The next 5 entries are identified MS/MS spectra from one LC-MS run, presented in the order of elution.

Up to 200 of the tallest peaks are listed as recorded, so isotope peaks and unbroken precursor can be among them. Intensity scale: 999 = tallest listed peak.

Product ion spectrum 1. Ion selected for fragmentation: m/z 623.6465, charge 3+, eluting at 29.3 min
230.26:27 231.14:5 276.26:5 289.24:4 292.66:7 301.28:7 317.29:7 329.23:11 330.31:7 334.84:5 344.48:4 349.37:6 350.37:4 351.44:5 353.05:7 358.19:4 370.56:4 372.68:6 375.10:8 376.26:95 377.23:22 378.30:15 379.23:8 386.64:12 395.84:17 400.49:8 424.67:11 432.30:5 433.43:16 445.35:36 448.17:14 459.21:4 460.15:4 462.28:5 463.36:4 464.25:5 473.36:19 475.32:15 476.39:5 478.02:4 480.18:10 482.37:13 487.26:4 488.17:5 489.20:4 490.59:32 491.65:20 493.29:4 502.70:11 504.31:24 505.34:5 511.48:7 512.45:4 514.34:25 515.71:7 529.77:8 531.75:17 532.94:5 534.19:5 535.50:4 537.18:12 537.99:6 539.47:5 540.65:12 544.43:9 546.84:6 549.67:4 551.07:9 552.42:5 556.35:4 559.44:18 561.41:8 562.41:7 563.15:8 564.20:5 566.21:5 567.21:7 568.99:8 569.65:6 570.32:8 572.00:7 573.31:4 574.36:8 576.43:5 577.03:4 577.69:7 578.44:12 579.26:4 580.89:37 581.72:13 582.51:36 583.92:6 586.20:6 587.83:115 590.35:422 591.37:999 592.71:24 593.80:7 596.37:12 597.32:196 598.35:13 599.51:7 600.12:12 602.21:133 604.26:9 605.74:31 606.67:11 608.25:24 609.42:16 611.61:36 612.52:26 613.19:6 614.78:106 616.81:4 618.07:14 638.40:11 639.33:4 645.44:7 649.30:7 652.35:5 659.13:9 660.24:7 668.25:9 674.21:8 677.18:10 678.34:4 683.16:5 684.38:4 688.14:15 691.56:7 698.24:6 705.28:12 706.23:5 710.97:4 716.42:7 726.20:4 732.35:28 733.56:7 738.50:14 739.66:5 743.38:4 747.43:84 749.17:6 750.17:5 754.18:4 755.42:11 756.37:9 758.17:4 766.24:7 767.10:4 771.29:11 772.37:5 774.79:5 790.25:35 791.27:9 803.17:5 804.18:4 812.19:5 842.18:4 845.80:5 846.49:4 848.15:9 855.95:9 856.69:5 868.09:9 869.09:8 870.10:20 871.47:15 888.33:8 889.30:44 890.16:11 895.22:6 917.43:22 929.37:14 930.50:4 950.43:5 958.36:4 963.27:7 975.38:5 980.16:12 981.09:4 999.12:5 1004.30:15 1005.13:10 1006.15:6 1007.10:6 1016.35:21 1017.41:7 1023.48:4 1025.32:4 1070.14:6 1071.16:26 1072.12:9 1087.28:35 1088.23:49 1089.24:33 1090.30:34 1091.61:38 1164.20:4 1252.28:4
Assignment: [TMT6plex]-C[Carbamidomethyl]EGTIVDC[Carbamidomethyl]SNQK[TMT6plex]
How sure: 90%
Modified residues: a TMT 6/10/11-plex tag on the N-terminus, carbamidomethylation on C1, carbamidomethylation on C8 and a TMT 6/10/11-plex tag on K12
Molecular formula: C70[13C]8H131N19[15N]2O27S2
Calculated monoisotopic mass: 1867.9174 Da
Protein match: Slit homolog 3 protein (SLIT3, O75094)
Assigned peaks: 587.83 is y_8-H2O++, 376.26 is y_1, 747.43 is b_11++, 889.30 is b_6, 445.35 is b_6++, 790.25 is b_5, 490.59 is y_6++, 504.31 is y_2, 377.23 is y_1 iso1, 890.16 is b_6 iso1, 791.27 is b_5 iso1, 505.34 is y_2 iso1

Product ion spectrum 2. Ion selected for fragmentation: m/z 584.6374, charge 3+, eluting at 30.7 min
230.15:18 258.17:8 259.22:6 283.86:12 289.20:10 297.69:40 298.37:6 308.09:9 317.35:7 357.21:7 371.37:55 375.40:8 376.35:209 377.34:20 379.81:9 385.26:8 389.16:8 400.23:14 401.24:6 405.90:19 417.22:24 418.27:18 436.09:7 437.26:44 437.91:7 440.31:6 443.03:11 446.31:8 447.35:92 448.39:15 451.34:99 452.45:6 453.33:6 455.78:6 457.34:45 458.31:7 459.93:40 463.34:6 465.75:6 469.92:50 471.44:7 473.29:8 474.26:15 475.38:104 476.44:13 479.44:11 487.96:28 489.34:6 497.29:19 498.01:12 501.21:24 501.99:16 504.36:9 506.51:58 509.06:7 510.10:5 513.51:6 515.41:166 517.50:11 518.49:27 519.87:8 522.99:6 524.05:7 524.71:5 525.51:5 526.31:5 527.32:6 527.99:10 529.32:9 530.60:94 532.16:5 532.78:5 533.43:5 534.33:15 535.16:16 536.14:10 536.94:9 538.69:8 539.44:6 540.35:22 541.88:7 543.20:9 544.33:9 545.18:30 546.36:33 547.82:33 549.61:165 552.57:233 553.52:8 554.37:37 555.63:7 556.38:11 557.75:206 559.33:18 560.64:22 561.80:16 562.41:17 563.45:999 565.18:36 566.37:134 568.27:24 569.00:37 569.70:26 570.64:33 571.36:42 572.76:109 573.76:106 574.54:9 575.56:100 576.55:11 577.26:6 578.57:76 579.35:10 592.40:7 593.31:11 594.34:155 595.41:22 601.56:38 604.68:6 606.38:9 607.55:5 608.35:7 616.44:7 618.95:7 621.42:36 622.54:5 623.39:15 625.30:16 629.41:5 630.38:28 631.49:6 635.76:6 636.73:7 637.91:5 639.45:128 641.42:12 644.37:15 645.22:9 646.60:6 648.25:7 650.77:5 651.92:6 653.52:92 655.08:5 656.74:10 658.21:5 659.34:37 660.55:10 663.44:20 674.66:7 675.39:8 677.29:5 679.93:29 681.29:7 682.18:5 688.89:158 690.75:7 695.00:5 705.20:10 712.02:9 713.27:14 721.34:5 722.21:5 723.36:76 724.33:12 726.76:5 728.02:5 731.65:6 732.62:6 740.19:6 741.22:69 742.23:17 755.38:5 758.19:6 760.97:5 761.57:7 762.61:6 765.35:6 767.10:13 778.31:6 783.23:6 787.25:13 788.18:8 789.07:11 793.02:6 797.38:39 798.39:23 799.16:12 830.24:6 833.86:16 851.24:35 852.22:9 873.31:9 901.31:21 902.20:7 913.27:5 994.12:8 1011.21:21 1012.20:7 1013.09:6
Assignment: [TMT6plex]-GIGHFC[Carbamidomethyl]QEM[Oxidation]AK[TMT6plex]
How sure: 99%
Modified residues: a TMT 6/10/11-plex tag on the N-terminus, carbamidomethylation on C6, oxidation on M9 and a TMT 6/10/11-plex tag on K11
Molecular formula: C70[13C]8H124N18[15N]2O21S2
Calculated monoisotopic mass: 1750.8900 Da
Protein match: Serine dehydratase-like (SDSL, Q96GA7)
Assigned peaks: 376.35 is y_1, 515.41 is b_7++, 688.89 is b_10++, 594.34 is y_3 or b_4, 566.37 is a_4, 639.45 is y_8-H2O++, 451.34 is b_6++, 447.35 is y_2, 653.52 is b_9++, 723.36 is y_4, 371.37 is b_5++, 457.34 is b_3, 377.34 is y_1 iso1, 448.39 is y_2 iso1, 724.33 is y_4 iso1, 458.31 is b_3 iso1

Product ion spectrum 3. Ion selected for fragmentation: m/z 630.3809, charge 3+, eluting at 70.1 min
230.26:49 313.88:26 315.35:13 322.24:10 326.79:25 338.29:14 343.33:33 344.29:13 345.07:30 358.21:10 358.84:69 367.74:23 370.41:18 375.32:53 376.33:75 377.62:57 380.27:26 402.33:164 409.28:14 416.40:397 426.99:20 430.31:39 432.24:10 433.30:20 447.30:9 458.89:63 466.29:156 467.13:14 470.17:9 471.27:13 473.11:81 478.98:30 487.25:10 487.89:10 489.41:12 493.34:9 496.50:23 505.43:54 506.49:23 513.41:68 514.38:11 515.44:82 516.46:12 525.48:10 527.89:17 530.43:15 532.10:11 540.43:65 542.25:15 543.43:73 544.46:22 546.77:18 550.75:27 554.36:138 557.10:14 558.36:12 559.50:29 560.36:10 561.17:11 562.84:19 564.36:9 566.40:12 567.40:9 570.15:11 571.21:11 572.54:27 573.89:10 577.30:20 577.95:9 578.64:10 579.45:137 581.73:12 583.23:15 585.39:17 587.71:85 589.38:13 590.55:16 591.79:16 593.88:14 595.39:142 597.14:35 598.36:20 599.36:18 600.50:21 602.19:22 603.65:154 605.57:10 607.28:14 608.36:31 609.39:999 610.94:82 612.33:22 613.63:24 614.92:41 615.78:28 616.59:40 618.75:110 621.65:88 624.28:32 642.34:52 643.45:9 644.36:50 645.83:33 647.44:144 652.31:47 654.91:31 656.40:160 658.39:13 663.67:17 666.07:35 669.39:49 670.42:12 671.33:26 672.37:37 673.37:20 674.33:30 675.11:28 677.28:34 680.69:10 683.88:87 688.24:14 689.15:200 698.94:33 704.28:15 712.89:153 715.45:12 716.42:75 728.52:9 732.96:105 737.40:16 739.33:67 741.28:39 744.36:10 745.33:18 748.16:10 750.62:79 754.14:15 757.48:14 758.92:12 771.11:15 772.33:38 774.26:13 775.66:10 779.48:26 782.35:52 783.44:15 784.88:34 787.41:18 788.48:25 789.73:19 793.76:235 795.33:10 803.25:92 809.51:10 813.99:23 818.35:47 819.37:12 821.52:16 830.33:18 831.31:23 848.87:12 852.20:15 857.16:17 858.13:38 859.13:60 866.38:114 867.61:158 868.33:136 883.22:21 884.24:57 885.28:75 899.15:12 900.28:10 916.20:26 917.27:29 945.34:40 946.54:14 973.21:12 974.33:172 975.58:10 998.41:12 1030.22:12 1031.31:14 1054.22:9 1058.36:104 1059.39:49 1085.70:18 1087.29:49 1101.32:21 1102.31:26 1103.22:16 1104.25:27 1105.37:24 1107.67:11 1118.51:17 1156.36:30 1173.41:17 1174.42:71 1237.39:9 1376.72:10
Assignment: [TMT6plex]-LAEEMLGLARSLK[TMT6plex]
How sure: 95%
Modified residues: a TMT 6/10/11-plex tag on the N-terminus and a TMT 6/10/11-plex tag on K13
Molecular formula: C78[13C]8H151N19[15N]2O23S
Calculated monoisotopic mass: 1888.1221 Da
Protein match: Vesicle transport protein USE1 (USE1, Q9NZ43)
Assigned peaks: 609.39 is y_9++, 402.33 is y_5++ or b_5++, 579.45 is b_9++, 803.25 is b_5 or y_5, 672.37 is b_4, 673.37 is b_4 iso1

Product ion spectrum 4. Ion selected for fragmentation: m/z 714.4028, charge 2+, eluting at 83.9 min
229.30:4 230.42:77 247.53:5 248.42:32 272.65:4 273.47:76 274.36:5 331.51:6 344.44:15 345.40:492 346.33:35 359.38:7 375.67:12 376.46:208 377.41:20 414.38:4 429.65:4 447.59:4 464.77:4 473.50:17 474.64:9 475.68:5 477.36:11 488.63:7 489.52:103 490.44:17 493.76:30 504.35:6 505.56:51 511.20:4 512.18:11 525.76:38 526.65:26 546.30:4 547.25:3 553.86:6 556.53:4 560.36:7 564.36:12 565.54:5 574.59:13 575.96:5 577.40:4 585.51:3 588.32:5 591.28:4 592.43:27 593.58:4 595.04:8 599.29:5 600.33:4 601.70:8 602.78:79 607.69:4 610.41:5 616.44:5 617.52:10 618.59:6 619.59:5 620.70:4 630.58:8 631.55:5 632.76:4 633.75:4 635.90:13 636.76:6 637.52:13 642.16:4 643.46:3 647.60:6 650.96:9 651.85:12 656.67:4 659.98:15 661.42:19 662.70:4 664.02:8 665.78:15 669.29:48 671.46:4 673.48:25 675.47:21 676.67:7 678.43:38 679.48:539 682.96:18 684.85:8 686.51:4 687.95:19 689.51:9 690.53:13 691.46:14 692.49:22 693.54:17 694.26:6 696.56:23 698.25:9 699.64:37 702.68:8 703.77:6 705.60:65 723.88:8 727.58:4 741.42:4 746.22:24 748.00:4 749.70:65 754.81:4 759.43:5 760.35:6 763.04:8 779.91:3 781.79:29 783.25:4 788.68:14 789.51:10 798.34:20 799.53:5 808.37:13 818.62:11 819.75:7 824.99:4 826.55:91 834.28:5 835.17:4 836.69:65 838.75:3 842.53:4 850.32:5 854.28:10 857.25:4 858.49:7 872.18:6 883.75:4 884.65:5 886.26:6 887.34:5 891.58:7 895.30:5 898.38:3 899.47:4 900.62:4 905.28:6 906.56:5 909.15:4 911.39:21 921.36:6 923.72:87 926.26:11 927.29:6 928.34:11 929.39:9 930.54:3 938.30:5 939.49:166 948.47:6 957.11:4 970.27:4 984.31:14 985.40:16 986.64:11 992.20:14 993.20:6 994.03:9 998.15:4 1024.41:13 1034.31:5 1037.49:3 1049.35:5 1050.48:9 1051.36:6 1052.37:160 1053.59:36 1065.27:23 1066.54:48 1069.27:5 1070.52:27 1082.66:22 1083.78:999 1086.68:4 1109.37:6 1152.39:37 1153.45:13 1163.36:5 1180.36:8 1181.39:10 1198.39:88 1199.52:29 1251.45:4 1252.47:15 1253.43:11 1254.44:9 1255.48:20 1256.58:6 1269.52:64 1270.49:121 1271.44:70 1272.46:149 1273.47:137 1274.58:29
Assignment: [TMT6plex]-FQSLMSEK[TMT6plex]
How sure: 90%
Modified residues: a TMT 6/10/11-plex tag on the N-terminus and a TMT 6/10/11-plex tag on K8
Molecular formula: C58[13C]8H108N12[15N]2O18S
Calculated monoisotopic mass: 1426.7896 Da
Protein match: Golgin subfamily B member 1 (GOLGB1, Q14789)
Assigned peaks: 376.46 is y_1, 923.72 is y_6 or b_6, 377.41 is b_1

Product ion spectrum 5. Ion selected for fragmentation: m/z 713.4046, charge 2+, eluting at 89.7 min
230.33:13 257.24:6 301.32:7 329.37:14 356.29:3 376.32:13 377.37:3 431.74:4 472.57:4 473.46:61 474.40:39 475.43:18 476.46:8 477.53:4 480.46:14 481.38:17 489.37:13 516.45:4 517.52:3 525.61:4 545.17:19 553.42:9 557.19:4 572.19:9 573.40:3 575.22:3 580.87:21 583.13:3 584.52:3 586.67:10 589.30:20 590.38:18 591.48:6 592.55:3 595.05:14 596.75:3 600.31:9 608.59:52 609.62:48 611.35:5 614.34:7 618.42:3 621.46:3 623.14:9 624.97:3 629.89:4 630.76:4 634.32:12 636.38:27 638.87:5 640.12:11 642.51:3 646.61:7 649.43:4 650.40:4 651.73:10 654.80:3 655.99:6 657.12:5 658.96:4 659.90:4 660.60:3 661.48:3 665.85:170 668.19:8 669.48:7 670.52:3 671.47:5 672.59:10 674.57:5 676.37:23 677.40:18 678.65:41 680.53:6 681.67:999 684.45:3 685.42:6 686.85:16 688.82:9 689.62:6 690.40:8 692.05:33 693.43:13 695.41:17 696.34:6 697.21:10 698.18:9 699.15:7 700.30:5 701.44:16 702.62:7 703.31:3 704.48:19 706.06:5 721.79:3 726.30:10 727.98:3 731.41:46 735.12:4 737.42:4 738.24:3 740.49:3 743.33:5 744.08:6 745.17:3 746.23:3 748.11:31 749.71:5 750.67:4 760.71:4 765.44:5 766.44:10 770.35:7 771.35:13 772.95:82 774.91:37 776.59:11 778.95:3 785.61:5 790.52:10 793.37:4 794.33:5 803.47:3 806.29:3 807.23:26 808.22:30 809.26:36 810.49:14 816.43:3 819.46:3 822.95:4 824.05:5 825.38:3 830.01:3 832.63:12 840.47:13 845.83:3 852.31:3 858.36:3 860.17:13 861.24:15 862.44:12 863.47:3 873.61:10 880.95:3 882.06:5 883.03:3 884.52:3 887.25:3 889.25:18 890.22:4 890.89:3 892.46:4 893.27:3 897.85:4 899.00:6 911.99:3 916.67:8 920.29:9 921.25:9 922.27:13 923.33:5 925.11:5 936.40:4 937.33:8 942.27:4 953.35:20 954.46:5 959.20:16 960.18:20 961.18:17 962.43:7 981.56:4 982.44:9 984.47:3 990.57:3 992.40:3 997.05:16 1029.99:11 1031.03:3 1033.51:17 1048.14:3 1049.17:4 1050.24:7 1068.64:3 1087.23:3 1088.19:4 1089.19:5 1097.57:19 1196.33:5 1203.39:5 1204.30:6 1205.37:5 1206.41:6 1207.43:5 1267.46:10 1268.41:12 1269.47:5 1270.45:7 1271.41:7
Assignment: [TMT6plex]-VC[Carbamidomethyl]FGM[Oxidation]LPK[TMT6plex]
How sure: 90%
Modified residues: a TMT 6/10/11-plex tag on the N-terminus, carbamidomethylation on C2, oxidation on M5 and a TMT 6/10/11-plex tag on K8
Molecular formula: C59[13C]8H110N12[15N]2O15S2
Calculated monoisotopic mass: 1424.7926 Da
Protein match: Peptidyl-tRNA hydrolase 2, mitochondrial (PTRH2, Q9Y3E5)
Assigned peaks: 473.46 is y_2, 608.59 is a_3, 636.38 is b_3, 676.37 is b_4-NH3, 953.35 is b_6, 954.46 is b_6 iso1

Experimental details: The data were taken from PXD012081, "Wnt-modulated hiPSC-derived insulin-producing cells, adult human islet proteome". The sample analysed here came from Homo sapiens. Digestion was done with trypsin. Which instrument and fragmentation? Orbitrap Fusion and CID. Fragment masses are of low resolution, good to about 0.5 m/z.